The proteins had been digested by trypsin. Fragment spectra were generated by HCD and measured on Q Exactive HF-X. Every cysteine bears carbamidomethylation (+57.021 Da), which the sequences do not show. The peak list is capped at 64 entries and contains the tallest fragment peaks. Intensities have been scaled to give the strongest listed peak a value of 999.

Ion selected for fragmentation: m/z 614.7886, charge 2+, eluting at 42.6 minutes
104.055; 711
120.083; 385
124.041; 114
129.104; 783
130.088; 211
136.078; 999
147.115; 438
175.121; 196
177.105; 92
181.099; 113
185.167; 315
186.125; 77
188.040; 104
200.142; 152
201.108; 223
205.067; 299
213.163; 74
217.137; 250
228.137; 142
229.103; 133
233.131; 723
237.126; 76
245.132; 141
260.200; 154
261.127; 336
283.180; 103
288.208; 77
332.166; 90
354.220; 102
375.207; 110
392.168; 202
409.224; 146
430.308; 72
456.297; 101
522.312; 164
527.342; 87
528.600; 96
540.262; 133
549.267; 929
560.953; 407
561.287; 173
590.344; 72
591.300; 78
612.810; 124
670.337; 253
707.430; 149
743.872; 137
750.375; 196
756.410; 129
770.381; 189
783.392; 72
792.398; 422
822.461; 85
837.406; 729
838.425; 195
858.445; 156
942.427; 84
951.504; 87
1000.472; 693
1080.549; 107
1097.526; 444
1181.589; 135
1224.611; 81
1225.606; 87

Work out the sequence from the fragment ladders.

The precursor ion (m/z 614.7886, charge 2+) has a neutral mass of 1227.563 Da.

Start at 19.018 (water plus a proton) and follow the y series from the C-terminus:
y1 147.115: +128.097 = K
y2 260.200: +113.085 = L/I
y4 430.308: +170.108 = perhaps A + V, or G + L/I (order unknown)
y5 590.344: +160.036 = C(+57.02)
y6 750.375: +160.031 = C(+57.02)
y7 837.406: +87.031 = S
y8 1000.472: +163.066 = Y
y9 1097.526: +97.054 = P
Last y ion to whole peptide (MH+): 131.04 = M

The b ions, taken from the N-terminus, build up from a proton (1.007):
b2 229.103: +228.096 = perhaps D + L/I, or E + V, or M + P, or N + N (order unknown)
b3 392.168: +163.065 = Y

Combined: MPYSCC{170.108}LK. These steps give only the mass of each gap. Any L could be I.

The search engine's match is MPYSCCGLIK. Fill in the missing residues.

Gap 170.108 -> GL (170.106)
The peptide's calculated mass is 1227.545 Da.

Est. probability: 0.99
Annotated peaks: [(104.055, "M immonium"), (129.104, "y1-H2O"), (130.088, "y1-NH3"), (136.078, "Y immonium"), (147.115, "y1"), (201.108, "a2"), (229.103, "b2"), (260.200, "y2"), (392.168, "b3"), (430.308, "y4"), (540.262, "y9-H2O 2+"), (549.267, "y9 2+"), (590.344, "y5"), (750.375, "y6"), (837.406, "y7"), (1000.472, "y8"), (1097.526, "y9")]
Probably mixed in: YPPFSATEEDGKIYAR, charge 3, m/z 615.31; its peaks: y1 175.121, b2 261.127, y3 409.224, y4 522.312, y6 707.430, y7 822.461, y8 951.504, y9 1080.549, y10 1181.589